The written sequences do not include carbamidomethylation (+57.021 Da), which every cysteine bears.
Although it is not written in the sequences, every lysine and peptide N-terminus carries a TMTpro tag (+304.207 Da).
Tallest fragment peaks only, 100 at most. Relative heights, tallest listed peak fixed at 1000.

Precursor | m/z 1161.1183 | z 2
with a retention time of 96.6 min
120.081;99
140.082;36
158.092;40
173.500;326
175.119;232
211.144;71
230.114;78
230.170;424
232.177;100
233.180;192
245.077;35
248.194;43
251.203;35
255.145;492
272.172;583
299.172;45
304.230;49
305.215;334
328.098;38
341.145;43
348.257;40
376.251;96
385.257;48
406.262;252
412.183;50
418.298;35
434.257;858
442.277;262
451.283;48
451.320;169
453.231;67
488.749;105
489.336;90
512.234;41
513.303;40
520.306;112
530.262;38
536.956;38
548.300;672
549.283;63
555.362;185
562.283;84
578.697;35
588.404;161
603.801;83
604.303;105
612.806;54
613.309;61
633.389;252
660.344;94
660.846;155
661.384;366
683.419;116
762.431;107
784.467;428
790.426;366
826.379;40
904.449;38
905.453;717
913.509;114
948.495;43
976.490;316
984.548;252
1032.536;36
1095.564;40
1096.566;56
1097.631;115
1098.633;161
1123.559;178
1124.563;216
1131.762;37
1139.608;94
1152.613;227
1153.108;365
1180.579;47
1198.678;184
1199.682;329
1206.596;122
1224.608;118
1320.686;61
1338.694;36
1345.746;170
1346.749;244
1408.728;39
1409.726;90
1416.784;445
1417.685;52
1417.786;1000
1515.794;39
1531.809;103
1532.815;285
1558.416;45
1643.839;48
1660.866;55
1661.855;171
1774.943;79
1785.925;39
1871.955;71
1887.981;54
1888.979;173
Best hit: ENLEDAFTIAETQLGIPR
P(correct): 0.99
Not ruled out: none
Modifications: only the fixed ones
Molecular formula: C96[13C]7H166N24[15N]2O34
Matched intensity: 63%
Bond coverage: 17 of 17
Taxon: Rattus norvegicus
Residues whose order the peaks leave open: none
Peak identities: 120.08 immonium F, 158.09 y1-NH3, 175.12 y1, 211.14 int(IP), 230.11 int(TQ), 245.08 int(ED), 255.15 y2-NH3, 272.17 y2, 299.17 int(QLG), 305.22 whole tag, 385.26 y3, 406.26 a1, 434.26 b1, 442.28 y4, 520.31 a2, 548.30 b2, 555.36 y5, 633.39 a3, 661.38 b3, 683.42 y6, 762.43 a4, 784.47 y7, 790.43 b4, 905.45 b5, 913.51 y8, 948.50 a6, 976.49 b6, 984.55 y9, 1095.56 a7, 1097.63 y10, 1123.56 b7, 1124.56 b7 M+1, 1152.61 precursor-NH3^2+, 1153.11 precursor-NH3^2+ M+1, 1198.68 y11, 1206.60 b8-H2O, 1224.61 b8, 1345.75 y12, 1346.75 y12 M+1, 1408.73 b10, 1416.78 y13, 1531.81 y14, 1643.84 y15-NH3, 1660.87 y15, 1887.98 y17

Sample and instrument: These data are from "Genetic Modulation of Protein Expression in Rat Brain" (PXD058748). Organism of origin: Rattus norvegicus. Experimental condition: material: whole brain. Digestion: trypsin. Measured on Orbitrap Fusion (HCD).